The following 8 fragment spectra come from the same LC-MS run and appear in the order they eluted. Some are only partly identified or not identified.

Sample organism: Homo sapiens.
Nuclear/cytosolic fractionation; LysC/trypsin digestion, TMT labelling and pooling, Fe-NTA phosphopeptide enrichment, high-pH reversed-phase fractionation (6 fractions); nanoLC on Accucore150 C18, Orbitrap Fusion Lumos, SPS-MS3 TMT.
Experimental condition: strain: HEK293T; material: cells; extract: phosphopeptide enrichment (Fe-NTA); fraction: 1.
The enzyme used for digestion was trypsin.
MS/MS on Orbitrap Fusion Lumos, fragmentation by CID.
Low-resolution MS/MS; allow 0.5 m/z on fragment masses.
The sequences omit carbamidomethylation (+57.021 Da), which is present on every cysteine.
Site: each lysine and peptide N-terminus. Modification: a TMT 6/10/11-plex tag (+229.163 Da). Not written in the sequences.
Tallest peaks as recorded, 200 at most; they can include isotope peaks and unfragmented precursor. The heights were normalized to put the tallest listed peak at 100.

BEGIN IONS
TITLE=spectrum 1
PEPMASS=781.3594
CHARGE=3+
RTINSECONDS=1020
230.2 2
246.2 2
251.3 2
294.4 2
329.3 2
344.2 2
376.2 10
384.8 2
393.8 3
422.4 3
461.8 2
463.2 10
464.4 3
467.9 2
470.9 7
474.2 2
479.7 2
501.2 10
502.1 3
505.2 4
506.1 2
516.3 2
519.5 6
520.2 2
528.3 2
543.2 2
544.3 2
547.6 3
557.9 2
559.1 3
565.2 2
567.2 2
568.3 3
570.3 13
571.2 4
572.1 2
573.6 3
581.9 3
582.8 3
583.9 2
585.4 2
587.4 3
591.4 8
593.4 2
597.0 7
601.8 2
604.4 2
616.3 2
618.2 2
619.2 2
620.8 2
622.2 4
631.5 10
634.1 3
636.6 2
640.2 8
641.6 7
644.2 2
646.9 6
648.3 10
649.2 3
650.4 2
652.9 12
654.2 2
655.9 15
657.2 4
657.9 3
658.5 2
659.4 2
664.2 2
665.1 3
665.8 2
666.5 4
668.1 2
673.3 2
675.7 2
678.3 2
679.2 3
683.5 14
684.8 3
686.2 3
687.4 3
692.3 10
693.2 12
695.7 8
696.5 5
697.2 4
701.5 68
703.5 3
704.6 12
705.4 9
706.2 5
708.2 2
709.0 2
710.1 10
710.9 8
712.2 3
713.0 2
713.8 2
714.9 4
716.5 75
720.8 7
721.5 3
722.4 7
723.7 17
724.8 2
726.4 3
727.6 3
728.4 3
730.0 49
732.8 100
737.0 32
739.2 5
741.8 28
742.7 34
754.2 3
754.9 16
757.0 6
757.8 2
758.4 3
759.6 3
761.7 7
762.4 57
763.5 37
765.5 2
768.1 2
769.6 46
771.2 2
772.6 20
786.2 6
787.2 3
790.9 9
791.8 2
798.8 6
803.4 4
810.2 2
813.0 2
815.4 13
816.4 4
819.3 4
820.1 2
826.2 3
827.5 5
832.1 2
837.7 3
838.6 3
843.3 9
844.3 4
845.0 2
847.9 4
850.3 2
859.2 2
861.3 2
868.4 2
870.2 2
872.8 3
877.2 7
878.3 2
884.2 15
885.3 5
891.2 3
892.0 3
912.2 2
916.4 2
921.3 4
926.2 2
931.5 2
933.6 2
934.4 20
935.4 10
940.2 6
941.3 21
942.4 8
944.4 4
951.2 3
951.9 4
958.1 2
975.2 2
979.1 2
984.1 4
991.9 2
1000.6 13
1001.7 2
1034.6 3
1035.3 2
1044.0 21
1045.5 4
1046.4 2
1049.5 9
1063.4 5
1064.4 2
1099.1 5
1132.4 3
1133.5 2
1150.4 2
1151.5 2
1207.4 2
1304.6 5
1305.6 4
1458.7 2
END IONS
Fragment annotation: 376.2 (y1), 463.2 (y2), 464.4 (y2+i), 501.2 (b2), 502.1 (b2+i), 570.3 (b3-H3PO4), 571.2 (b3-H3PO4+i), 648.3 (y4), 649.2 (y4+i), 652.9 (y12(2+)), 655.9 (b11-H3PO4(2+)), 692.3 (y13-H2O(2+)), 695.7 (b11-H2O(2+)), 701.5 (y13(2+)), 704.6 (b11(2+)), 705.4 (y5), 706.2 (y5+i), 730.0 (y14(2+)), 741.8 (b13-H3PO4(2+)), 762.4 (y6), 790.9 (b13(2+)), 798.8 (b15-H3PO4(2+)), 819.3 (b14(2+)), 837.7 (y16(2+)), 843.3 (b6-H3PO4), 844.3 (b6-H3PO4+i), 884.2 (b5), 885.3 (b5+i), 921.3 (y17(2+)), 934.4 (y8), 935.4 (y8+i), 941.3 (b6), 942.4 (b6+i), 1063.4 (y9), 1064.4 (y9+i), 1150.4 (y10), 1151.5 (y10+i), 1304.6 (y12), 1305.6 (y12+i)
Leading candidate: RDS(+79.97)SEGPPGSEGDGGGQSK [55%]; alternatively RDSS(+79.97)EGPPGSEGDGGGQSK [45%]
Localization is not certain.

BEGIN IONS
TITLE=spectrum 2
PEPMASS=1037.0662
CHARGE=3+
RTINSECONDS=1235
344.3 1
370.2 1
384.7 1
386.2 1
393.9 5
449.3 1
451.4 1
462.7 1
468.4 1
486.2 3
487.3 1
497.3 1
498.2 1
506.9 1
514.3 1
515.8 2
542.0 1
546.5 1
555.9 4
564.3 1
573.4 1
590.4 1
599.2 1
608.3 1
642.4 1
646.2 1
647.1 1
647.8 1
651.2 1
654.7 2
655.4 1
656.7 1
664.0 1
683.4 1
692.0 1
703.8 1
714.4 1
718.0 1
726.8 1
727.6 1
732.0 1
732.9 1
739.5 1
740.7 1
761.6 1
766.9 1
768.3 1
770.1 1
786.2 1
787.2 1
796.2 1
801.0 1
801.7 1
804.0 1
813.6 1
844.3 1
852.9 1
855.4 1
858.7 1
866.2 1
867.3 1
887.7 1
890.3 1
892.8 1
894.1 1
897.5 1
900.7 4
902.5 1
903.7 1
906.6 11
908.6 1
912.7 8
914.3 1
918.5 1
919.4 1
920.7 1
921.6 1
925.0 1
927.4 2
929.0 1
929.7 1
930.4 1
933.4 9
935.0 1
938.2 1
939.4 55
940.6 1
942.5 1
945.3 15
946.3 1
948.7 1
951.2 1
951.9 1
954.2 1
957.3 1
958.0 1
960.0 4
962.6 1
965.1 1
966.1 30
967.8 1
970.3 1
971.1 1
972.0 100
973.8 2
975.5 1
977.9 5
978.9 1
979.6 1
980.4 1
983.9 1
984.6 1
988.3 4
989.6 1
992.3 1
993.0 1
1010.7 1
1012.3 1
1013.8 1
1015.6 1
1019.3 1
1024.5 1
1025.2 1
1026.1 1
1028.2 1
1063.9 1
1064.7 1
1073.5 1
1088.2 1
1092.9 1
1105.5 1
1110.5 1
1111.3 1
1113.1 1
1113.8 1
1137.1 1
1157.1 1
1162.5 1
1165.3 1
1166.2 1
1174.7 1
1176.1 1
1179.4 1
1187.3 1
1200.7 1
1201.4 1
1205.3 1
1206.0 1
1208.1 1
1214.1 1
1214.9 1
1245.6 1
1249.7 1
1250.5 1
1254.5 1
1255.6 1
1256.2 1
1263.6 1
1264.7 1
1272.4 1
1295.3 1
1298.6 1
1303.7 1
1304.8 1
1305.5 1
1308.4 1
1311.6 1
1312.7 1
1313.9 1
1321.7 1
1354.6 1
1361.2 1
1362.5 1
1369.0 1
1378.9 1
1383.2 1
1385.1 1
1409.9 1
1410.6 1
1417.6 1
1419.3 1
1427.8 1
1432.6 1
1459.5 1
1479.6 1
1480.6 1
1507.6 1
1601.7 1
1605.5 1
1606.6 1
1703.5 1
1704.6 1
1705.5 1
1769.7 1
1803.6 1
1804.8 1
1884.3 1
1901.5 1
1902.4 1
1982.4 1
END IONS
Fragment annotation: 393.9 (y7(2+)), 515.8 (y9(2+)), 555.9 (b8(2+)), 654.7 (b10-H3PO4(2+)), 906.6 (b6-H2O), 912.7 (b22-H3PO4(3+)), 933.4 (b14-H3PO4(2+)), 939.4 (b22-H2O(3+)), 945.3 (b22(3+))
Leading candidate: RQPQGQGES(+79.97)EGS(+79.97)S(+79.97)S(+79.97)DEDGSRPLTR [55%]; alternatively RQPQGQGES(+79.97)EGS(+79.97)S(+79.97)SDEDGS(+79.97)RPLTR [5%]; alternatively RQPQGQGES(+79.97)EGS(+79.97)SS(+79.97)DEDGS(+79.97)RPLTR [5%]
Localization is not certain.

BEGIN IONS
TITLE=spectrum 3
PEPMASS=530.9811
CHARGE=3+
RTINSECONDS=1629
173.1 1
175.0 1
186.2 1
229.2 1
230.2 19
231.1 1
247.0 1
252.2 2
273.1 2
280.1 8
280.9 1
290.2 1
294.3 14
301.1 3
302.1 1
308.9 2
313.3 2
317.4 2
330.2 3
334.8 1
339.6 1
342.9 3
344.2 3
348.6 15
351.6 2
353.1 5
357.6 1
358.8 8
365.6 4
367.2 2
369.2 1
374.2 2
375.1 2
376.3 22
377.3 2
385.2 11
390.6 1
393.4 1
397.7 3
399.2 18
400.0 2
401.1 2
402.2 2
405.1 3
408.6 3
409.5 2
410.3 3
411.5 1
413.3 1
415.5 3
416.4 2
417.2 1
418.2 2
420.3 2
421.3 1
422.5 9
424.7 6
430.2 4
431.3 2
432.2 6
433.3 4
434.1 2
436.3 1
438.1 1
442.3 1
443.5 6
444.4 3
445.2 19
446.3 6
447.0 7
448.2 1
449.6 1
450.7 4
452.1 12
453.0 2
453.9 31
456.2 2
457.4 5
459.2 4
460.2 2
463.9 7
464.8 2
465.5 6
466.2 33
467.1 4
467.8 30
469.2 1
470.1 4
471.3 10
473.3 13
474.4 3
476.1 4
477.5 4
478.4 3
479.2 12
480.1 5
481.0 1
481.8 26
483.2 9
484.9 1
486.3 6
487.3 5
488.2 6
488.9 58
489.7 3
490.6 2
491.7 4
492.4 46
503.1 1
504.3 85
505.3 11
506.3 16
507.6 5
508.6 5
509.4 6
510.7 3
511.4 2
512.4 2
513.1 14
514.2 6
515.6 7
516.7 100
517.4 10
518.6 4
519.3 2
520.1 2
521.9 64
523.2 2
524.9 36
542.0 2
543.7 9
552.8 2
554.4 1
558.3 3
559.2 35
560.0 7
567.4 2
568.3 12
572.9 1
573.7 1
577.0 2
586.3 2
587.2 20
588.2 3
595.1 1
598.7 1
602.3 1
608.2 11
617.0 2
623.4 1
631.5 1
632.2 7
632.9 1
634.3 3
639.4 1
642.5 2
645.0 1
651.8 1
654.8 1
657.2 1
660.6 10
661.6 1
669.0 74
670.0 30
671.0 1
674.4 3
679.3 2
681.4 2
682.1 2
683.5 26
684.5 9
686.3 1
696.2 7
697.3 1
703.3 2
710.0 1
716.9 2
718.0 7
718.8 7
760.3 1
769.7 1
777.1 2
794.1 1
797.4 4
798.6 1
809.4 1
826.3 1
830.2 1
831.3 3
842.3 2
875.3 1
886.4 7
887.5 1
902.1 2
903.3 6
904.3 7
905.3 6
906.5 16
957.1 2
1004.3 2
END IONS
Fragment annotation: 280.1 (y3-H3PO4(2+)), 294.3 (b1(2+)), 348.6 (y4-H3PO4(2+)), 376.3 (y1), 377.3 (y1+i), 399.2 (b3(2+)), 445.2 (y2-H3PO4 or y5-H2O(2+)), 453.9 (y6-H3PO4(2+) or y5(2+)), 467.8 (b4(2+)), 587.2 (b1), 588.2 (b1+i), 608.2 (b6(2+)), 906.5 (y6-H3PO4)
Leading candidate: KPIHNS(+79.97)K [98%]
Modifications: phosphorylation on S6 | Calculated monoisotopic mass: 1589.9263 Da | Share of listed intensity explained: 15%

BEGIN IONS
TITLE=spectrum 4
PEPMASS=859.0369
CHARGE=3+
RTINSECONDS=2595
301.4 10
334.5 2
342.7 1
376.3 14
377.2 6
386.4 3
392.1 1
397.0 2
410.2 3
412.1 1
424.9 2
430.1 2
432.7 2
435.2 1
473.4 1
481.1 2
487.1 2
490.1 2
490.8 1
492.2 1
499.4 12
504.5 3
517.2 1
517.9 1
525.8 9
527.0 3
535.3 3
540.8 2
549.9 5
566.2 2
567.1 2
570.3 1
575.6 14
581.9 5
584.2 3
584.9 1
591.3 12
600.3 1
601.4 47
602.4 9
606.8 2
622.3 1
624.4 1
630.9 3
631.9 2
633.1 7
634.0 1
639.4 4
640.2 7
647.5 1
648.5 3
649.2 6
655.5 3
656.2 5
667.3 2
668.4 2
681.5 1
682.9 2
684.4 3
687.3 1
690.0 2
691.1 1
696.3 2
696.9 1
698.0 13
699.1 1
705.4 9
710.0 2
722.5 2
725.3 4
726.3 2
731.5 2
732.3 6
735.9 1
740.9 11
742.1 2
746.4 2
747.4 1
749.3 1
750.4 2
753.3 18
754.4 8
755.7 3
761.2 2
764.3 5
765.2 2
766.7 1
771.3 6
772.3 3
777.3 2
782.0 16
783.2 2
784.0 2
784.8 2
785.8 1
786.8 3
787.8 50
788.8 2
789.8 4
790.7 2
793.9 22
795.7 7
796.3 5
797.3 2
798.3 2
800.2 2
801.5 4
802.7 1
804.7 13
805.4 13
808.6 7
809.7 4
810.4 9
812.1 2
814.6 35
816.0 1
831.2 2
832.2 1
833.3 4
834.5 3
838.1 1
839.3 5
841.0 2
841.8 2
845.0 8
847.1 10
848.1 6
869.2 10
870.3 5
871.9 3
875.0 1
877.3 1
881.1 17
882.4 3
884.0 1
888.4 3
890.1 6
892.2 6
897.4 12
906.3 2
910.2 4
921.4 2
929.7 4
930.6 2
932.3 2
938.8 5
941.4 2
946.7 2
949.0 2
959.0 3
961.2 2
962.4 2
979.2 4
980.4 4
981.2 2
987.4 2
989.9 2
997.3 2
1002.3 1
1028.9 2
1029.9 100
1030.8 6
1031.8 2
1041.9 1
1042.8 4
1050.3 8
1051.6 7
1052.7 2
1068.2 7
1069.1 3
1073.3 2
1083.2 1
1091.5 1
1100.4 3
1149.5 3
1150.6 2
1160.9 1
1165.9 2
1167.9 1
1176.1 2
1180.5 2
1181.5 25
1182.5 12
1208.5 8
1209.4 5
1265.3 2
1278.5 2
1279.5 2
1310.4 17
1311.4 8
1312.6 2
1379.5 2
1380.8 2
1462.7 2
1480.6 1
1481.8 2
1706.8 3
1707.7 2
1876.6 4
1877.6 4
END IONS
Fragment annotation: 301.4 (y3(2+) or b1), 376.3 (y1), 430.1 (b2), 591.3 (b9(2+)), 601.4 (y3), 602.4 (y3+i), 606.8 (b10-H3PO4(2+)), 684.4 (y4-H3PO4), 698.0 (y9(2+)), 705.4 (y10-H3PO4(2+)), 725.3 (b5-H3PO4), 726.3 (b5-H3PO4+i), 740.9 (b12-H3PO4(2+) or y11-H3PO4(2+)), 764.3 (y4-H2O), 765.2 (y4-H2O+i), 771.3 (y5-H3PO4), 772.3 (y5-H3PO4+i), 804.7 (b13-H3PO4(2+)), 833.3 (y12(2+)), 869.2 (y5), 870.3 (y5+i), 897.4 (b14(2+)), 910.2 (b6), 938.8 (b15-H3PO4(2+)), 987.4 (b16-H3PO4(2+)), 989.9 (y15(2+)), 1050.3 (b8-H2O), 1181.5 (b9), 1182.5 (b9+i), 1265.3 (y8), 1310.4 (b10), 1311.4 (b10+i)
Leading candidate: AES(+79.97)PESSAIES(+79.97)TQST(+79.97)PQK [70%]; alternatively AES(+79.97)PESSAIEST(+79.97)QST(+79.97)PQK [10%]; alternatively AESPES(+79.97)SAIES(+79.97)TQST(+79.97)PQK [10%]
Localization is not certain.

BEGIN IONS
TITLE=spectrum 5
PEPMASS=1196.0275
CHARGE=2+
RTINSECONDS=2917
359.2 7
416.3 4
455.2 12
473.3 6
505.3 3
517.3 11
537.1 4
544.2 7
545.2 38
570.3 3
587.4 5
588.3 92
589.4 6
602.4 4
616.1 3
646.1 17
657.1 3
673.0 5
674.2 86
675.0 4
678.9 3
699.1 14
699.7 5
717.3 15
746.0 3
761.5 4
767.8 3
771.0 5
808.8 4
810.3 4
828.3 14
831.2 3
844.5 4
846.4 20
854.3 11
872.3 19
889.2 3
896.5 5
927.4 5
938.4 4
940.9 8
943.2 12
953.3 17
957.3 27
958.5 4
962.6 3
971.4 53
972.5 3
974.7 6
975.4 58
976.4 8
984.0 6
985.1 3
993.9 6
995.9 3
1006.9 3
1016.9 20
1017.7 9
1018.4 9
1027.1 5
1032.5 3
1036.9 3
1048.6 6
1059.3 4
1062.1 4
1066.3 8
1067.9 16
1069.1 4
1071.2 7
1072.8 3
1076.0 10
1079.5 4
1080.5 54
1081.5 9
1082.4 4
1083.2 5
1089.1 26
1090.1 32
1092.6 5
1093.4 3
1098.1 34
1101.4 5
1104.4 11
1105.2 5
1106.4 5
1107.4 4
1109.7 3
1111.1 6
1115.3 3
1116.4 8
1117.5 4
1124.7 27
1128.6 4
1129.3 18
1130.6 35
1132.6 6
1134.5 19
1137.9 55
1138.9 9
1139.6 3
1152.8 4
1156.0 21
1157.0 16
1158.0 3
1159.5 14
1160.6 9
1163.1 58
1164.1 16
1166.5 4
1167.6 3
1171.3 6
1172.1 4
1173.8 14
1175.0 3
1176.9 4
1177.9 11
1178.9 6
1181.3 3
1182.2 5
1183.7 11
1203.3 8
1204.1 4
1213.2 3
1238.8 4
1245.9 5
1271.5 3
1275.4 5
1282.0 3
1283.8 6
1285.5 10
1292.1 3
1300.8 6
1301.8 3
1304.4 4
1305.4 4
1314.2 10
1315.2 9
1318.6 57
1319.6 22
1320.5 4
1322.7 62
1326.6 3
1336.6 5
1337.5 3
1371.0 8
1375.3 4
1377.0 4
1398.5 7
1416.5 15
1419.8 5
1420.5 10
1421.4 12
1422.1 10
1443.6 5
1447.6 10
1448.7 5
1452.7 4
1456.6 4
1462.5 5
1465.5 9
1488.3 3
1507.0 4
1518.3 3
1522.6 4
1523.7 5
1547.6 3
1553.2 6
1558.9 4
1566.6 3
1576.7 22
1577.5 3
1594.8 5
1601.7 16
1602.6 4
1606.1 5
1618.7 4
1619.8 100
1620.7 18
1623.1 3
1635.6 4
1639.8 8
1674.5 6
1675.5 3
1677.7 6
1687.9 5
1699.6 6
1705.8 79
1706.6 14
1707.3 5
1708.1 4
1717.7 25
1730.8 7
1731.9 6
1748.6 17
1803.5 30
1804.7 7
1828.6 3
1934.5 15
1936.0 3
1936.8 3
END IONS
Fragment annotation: 359.2 (b1), 517.3 (a3), 545.2 (b3), 570.3 (y3-H2O), 588.3 (y3), 589.4 (y3+i), 646.1 (a4), 674.2 (b4), 675.0 (b4+i), 717.3 (y4), 828.3 (y5-H2O), 846.4 (y5), 854.3 (b6-H2O), 872.3 (b6), 971.4 (b7), 972.5 (b7+i), 975.4 (y6), 976.4 (y6+i), 1016.9 (y15(2+)), 1080.5 (b15-H3PO4(2+)), 1116.4 (b8-H2O), 1117.5 (b8-H2O+i), 1134.5 (b8), 1159.5 (y8-H3PO4), 1160.6 (y8-H3PO4+i), 1318.6 (b10-H3PO4), 1319.6 (b10-H3PO4+i), 1322.7 (y9-H3PO4), 1398.5 (b10-H2O), 1416.5 (b10), 1420.5 (y9), 1421.4 (y10-H3PO4), 1447.6 (b11-H3PO4), 1448.7 (b11-H3PO4+i), 1522.6 (y11-H3PO4), 1576.7 (b12-H3PO4), 1577.5 (b12-H3PO4+i), 1619.8 (y12-H3PO4), 1674.5 (b12), 1675.5 (b12+i), 1705.8 (b13-H3PO4), 1706.6 (b13-H3PO4+i), 1717.7 (y12), 1748.6 (y13-H3PO4), 1803.5 (b13), 1804.7 (b13+i)
Leading candidate: EGEEPTVYS(+79.97)DEEEPKD [99%]
Modifications: phosphorylation on S9 | Calculated monoisotopic mass: 2390.0456 Da | Share of listed intensity explained: 49%

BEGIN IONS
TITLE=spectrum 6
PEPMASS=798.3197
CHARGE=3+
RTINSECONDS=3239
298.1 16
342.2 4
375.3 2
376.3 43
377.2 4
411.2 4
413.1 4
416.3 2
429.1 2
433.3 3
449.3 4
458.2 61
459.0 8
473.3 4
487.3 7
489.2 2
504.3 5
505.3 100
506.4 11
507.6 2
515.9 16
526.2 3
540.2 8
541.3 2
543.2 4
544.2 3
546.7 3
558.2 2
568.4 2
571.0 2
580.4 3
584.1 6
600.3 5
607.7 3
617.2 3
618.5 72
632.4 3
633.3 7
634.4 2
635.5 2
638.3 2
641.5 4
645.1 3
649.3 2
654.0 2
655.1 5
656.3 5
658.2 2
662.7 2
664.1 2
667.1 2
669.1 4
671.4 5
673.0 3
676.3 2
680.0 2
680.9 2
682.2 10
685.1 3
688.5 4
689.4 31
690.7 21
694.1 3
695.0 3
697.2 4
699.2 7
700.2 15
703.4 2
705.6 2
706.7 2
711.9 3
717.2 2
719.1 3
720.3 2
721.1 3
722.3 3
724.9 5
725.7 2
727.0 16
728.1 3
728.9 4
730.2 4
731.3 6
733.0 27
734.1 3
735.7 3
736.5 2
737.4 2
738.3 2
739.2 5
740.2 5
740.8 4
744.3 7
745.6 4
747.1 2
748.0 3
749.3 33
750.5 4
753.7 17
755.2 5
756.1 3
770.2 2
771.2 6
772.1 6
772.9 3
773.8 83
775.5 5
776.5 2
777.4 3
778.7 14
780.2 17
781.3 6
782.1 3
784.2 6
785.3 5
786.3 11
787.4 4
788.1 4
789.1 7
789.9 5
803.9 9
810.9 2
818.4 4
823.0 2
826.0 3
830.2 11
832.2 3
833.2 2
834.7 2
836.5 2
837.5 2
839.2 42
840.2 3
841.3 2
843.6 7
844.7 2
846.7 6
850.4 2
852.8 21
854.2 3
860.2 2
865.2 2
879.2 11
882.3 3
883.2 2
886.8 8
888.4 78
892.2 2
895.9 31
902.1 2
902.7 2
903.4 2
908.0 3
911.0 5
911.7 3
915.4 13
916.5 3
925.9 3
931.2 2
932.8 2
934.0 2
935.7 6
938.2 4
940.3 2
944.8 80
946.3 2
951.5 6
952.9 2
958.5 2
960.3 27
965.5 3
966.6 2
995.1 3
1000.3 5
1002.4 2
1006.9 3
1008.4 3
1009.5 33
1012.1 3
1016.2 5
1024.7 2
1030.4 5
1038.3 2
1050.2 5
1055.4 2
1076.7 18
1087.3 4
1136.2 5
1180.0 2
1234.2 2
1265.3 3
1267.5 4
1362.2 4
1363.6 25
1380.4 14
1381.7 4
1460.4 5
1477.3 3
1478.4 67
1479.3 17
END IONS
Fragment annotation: 376.3 (y1), 377.2 (y1+i), 458.2 (y6(2+)), 505.3 (y2), 506.4 (y2+i), 515.9 (y7(2+)), 618.5 (y3), 656.3 (b4), 682.2 (b9(2+)), 689.4 (y4), 690.7 (b10-H3PO4(2+)), 803.9 (b12-H3PO4(2+)), 818.4 (y5), 839.2 (b13-H3PO4(2+)), 852.8 (b12(2+)), 879.2 (b13-H2O(2+)), 888.4 (b13(2+)), 895.9 (b14-H3PO4(2+)), 915.4 (y6), 916.5 (y6+i), 938.2 (b6), 944.8 (b14(2+)), 960.3 (b15-H3PO4(2+)), 1009.5 (b15(2+)), 1380.4 (b10-H3PO4), 1478.4 (b10), 1479.3 (b10+i)
Leading candidate: TAS(+79.97)SS(+79.97)DS(+79.97)EEDPEALEK [15%]; alternatively T(+79.97)ASSS(+79.97)DS(+79.97)EEDPEALEK [15%]; alternatively TASS(+79.97)S(+79.97)DS(+79.97)EEDPEALEK [10%]; alternatively T(+79.97)AS(+79.97)S(+79.97)SDSEEDPEALEK [10%]
Localization is not certain.

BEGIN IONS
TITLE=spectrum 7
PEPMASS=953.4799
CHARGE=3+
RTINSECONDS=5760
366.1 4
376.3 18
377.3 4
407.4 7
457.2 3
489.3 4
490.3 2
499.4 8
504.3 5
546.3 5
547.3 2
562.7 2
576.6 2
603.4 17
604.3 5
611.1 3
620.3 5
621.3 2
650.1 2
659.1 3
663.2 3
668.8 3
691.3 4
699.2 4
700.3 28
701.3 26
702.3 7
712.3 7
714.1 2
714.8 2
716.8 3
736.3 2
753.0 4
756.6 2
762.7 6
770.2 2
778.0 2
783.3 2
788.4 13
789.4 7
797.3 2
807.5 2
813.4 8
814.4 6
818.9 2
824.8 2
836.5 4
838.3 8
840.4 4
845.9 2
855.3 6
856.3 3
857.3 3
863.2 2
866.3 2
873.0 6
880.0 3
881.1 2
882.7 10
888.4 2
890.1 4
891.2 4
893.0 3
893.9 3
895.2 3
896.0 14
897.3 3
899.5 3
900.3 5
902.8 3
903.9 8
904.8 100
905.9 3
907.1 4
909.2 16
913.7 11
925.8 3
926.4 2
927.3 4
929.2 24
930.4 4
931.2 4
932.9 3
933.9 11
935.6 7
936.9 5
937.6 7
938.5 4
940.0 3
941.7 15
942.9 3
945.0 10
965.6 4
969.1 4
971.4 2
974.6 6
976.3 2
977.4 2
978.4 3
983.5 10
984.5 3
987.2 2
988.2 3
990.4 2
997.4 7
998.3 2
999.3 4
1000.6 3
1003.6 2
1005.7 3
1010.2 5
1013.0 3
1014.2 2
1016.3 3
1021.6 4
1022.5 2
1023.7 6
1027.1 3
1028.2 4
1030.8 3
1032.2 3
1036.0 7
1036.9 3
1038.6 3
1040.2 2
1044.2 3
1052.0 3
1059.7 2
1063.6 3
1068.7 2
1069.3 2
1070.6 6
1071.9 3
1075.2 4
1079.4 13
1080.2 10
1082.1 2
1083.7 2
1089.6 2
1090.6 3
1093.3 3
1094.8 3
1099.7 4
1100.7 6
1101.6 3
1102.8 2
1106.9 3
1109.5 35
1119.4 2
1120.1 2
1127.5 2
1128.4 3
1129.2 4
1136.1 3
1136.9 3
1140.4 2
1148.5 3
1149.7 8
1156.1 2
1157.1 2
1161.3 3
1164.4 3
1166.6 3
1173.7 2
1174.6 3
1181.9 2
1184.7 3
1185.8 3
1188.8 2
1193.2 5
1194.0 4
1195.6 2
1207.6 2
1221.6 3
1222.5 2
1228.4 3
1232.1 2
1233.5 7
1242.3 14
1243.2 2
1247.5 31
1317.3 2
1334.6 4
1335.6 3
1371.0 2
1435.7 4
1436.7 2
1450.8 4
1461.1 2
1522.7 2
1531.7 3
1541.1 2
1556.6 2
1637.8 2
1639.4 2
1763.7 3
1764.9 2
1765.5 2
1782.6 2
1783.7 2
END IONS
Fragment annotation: 376.3 (y1), 377.3 (y1+i), 489.3 (y2), 499.4 (y8(2+)), 546.3 (y3), 547.3 (y3+i), 603.4 (y4), 604.3 (y4+i), 788.4 (b6), 789.4 (b6+i), 882.7 (b16-H3PO4(2+)), 1079.4 (y19(2+) or b20-H3PO4(2+)), 1221.6 (y10), 1242.3 (b23(2+)), 1334.6 (b11), 1335.6 (b11+i), 1435.7 (b12), 1436.7 (b12+i), 1522.7 (b13), 1637.8 (b14), 1763.7 (b16-H3PO4), 1764.9 (b16-H3PO4+i)
Leading candidate: SSPSISPNTSFTSDGS(+79.97)PSPLGGIK [70%]; alternatively SSPSISPNTSFTS(+79.97)DGSPSPLGGIK [20%]; alternatively SSPSISPNTSFTSDGSPS(+79.97)PLGGIK [5%]
Localization is not certain.

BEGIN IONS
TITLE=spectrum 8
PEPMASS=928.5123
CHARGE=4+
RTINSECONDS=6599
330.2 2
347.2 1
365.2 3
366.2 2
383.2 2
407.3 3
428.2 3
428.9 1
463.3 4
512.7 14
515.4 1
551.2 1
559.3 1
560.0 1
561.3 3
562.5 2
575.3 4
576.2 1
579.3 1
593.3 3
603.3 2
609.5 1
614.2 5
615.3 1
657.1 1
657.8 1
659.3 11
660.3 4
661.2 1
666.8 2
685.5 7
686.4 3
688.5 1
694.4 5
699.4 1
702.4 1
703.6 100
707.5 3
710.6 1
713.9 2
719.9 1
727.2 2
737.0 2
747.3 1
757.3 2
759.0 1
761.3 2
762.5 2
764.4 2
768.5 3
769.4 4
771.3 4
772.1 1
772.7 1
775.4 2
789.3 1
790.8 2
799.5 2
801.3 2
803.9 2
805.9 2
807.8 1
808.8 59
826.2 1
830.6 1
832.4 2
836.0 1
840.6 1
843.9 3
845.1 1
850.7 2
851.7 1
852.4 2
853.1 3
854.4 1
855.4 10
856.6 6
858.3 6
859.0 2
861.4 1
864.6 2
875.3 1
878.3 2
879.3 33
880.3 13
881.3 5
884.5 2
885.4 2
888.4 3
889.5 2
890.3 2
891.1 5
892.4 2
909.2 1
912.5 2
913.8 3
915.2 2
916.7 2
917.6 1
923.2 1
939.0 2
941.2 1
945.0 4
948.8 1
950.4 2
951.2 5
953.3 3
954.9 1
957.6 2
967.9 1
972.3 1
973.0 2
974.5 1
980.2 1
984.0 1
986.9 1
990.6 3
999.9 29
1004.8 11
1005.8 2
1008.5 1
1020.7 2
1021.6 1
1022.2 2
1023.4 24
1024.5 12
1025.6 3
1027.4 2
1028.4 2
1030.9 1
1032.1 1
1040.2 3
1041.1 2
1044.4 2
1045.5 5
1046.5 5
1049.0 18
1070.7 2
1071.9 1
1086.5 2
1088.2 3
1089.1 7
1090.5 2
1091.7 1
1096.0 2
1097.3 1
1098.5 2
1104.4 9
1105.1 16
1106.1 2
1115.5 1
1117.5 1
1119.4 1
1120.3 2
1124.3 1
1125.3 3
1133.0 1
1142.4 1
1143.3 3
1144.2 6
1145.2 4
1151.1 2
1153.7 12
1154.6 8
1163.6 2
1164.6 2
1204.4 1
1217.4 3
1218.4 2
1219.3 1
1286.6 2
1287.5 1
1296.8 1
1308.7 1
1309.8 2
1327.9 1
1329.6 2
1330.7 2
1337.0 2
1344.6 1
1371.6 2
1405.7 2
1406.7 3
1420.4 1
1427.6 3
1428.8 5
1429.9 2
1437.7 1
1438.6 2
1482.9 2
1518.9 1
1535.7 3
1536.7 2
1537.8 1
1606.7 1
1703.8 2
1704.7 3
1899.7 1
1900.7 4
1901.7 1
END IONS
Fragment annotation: 330.2 (y4(2+)), 428.2 (y6(2+)), 463.3 (y2), 512.7 (y8(2+)), 614.2 (b4), 615.3 (b4+i), 659.3 (y4), 660.3 (y4+i), 703.6 (y12(2+)), 808.8 (y14(2+)), 855.4 (y6), 856.6 (y6+i), 879.3 (b7), 880.3 (b7+i), 999.9 (b19-H3PO4(2+)), 1004.8 (y18(2+)), 1023.4 (y8), 1024.5 (y8+i), 1045.5 (b9-H3PO4), 1049.0 (b19(2+)), 1105.1 (b21-H3PO4(2+)), 1153.7 (b21(2+)), 1405.7 (y12), 1535.7 (b13), 1536.7 (b13+i)
Leading candidate: PADTPPAPS(+79.97)PPPTPAPVPVPLPPSTPAPVPVSK [60%]; alternatively PADT(+79.97)PPAPSPPPTPAPVPVPLPPSTPAPVPVSK [20%]; alternatively PADTPPAPSPPPT(+79.97)PAPVPVPLPPSTPAPVPVSK [5%]
Localization is not certain.